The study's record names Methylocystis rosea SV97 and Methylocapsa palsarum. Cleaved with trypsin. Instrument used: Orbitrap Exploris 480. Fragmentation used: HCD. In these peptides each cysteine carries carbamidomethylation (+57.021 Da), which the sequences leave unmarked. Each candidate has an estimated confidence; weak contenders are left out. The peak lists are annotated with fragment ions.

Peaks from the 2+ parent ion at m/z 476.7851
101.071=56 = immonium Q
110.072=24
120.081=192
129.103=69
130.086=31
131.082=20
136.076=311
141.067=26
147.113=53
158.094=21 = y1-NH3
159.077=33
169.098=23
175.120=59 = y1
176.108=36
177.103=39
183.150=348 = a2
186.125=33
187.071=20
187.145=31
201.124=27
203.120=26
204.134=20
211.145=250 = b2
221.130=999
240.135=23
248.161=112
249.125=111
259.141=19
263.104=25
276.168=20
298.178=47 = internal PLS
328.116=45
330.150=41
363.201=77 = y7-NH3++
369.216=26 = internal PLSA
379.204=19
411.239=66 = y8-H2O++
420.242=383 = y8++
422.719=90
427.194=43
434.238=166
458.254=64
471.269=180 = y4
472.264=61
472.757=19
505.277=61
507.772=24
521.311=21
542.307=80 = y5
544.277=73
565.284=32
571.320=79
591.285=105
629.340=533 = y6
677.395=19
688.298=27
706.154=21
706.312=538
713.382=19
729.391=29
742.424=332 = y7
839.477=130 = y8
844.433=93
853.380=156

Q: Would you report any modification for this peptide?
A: The answer is no.

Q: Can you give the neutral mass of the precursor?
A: The neutral mass is 951.556 Da, from (m/z − 1.00728) × 2.

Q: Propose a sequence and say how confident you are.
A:
1. LPLSAPQAR (0.99)

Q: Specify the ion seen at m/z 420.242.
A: m/z 420.242 is labelled y8++, which refers to the last 8 residues (PLSAPQAR), charge 2+.